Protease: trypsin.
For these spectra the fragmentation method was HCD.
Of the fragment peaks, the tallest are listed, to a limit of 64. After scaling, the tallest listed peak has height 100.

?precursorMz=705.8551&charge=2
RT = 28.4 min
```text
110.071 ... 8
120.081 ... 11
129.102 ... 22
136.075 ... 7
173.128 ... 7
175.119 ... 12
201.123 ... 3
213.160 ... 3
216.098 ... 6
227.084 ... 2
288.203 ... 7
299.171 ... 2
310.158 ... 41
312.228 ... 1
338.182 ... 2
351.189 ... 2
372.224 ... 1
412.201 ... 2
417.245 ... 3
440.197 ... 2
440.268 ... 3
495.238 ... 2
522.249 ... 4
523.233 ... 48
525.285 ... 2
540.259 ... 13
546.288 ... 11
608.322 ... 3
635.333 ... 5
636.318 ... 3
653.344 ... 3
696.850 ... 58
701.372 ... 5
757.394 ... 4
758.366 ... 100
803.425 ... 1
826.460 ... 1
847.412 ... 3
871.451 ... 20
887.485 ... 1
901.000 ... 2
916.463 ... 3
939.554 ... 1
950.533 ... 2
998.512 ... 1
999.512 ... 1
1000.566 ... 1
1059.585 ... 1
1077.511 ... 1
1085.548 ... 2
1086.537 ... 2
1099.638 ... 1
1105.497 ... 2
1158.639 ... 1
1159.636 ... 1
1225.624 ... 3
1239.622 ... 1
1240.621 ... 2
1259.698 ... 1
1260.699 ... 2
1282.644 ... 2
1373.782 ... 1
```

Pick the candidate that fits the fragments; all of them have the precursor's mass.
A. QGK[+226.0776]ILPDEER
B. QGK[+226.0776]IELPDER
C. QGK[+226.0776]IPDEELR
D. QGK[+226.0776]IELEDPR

QGK[+226.0776]IPDEELR, option C. Matching b and y ions: 7 for A, 7 for B, 10 for C and 7 for D.

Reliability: 0.90
Peak identities:
  758.366 y6
  696.850 precursor-H2O++
  523.233 b3-NH3
  871.451 y7
  540.259 b3
  175.119 y1
  546.288 y4
  288.203 y2
  635.333 b4-H2O
  522.249 b3-H2O
  636.318 b4-NH3
  1225.624 y8
  653.344 b4
  847.412 b6-H2O
  417.245 y3
  1105.497 b8-H2O
  1282.644 y9
  525.285 int GK[+226.0776]I
  412.201 int GK[+226.0776]